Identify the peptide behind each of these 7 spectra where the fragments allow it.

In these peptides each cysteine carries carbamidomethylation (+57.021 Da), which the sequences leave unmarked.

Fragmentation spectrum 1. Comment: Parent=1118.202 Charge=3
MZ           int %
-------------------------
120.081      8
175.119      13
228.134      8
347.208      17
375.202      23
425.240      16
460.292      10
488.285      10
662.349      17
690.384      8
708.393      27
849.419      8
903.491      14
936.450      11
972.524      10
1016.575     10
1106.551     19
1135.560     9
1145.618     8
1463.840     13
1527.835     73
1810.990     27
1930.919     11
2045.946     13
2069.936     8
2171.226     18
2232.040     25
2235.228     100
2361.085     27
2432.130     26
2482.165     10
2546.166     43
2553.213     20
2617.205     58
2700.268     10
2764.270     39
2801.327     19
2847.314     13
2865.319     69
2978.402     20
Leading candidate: GIGFITFANAESVDDLM[Oxidation]GDTHELGGSTIVVDR
Reliability: confident
Peak identities: 175.119: y1 +R, 903.491: y9, 1016.575: y10 +L, 1145.618: y11 +E, 1930.919: y18, 2045.946: y19 +D, 2232.040: y21 +SV, 2361.085: y22 +E, 2432.130: y23 +A, 2546.166: y24 +N, 2617.205: y25 +A, 2764.270: y26 +F, 2978.402: y28 +IT, 228.134: b3 +GIG, 375.202: b4 +F, 488.285: b5 +I, 2865.319: b28, 2482.165: y24-CH4SO, 2553.213: y25-CH4SO, 2700.268: y26-CH4SO, 2801.327: y27-CH4SO, 2847.314: b28-H2O, 347.208: a4, 460.292: a5, 120.081: immonium F

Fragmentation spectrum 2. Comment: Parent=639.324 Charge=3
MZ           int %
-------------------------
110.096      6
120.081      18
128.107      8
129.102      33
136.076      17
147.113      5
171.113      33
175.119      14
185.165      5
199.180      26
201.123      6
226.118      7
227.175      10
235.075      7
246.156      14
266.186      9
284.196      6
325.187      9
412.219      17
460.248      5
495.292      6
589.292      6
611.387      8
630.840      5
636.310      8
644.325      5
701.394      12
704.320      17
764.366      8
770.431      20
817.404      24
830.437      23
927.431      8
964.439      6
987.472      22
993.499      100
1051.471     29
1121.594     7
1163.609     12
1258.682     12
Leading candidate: not identified

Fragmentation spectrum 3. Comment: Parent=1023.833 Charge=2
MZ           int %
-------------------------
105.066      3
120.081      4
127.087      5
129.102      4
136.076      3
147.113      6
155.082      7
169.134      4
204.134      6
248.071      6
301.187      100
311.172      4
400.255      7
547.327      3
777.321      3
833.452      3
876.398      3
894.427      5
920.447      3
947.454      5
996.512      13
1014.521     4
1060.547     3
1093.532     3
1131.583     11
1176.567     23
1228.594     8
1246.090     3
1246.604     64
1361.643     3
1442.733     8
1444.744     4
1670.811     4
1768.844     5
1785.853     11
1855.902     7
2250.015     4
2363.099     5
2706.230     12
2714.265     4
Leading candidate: no reliable match

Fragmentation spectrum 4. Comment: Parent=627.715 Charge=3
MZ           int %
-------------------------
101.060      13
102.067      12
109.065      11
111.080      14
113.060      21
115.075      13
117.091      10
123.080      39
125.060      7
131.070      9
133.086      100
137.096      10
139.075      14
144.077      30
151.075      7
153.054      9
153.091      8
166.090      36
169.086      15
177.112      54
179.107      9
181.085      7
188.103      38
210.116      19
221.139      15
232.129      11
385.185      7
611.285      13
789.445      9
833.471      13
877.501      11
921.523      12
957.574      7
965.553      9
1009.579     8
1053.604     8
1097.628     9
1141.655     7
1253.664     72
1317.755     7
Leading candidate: not identified

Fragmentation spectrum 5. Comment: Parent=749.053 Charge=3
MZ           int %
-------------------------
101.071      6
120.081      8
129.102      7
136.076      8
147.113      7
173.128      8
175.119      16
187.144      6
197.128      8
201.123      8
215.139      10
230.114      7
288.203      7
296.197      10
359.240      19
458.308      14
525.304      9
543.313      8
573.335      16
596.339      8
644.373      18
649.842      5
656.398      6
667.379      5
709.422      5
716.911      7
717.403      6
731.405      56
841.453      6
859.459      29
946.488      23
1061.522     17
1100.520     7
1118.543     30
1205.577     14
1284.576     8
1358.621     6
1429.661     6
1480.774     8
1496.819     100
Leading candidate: no confident match

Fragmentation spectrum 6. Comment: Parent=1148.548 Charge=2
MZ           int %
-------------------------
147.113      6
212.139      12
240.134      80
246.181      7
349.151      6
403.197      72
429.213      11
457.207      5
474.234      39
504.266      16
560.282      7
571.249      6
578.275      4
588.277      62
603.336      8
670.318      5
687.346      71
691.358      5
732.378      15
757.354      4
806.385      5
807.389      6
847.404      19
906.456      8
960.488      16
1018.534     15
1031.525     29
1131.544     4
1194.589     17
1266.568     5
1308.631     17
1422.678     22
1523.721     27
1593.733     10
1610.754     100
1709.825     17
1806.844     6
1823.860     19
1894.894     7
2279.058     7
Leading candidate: no peptide assigned

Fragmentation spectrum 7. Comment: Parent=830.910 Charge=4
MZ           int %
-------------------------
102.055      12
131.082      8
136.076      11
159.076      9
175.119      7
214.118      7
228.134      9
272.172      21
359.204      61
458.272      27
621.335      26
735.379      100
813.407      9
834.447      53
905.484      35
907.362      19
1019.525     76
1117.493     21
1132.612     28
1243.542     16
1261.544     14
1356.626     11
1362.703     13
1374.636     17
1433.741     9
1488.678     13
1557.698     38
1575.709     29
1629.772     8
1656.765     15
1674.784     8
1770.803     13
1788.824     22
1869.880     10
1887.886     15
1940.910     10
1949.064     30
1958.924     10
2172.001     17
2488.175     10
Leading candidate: SAEYM[Oxidation]THAPLGSLNSVGGVATEINAVNYVSPR
Reliability: confident
Peak identities: 175.119: y1 +R, 272.172: y2 +P, 359.204: y3 +S, 458.272: y4 +V, 621.335: y5 +Y, 735.379: y6 +N, 834.447: y7 +V, 905.484: y8 +A, 1019.525: y9 +N, 1132.612: y10 +I, 1362.703: y12 +TE, 1433.741: y13 +A, 159.076: b2 +SA, 907.362: b8, 1117.493: b10 +PL, 1261.544: b12 +GS, 1374.636: b13 +L, 1488.678: b14 +N, 1575.709: b15 +S, 1674.784: b16 +V, 1788.824: b18 +GG, 1887.886: b19 +V, 1958.924: b20 +A, 1243.542: b12-H2O, 1356.626: b13-H2O, 1557.698: b15-H2O, 1656.765: b16-H2O, 1770.803: b18-H2O, 1869.880: b19-H2O, 1940.910: b20-H2O, 2172.001: b22-NH3, 131.082: a2, 214.118: VN internal, 228.134: LN internal, 102.055: immonium E, 136.076: immonium Y

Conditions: Sample species: Nicotiana benthamiana. Enzyme: trypsin. Fragment peaks have been charge-reduced to 1+ wherever their charge could be determined.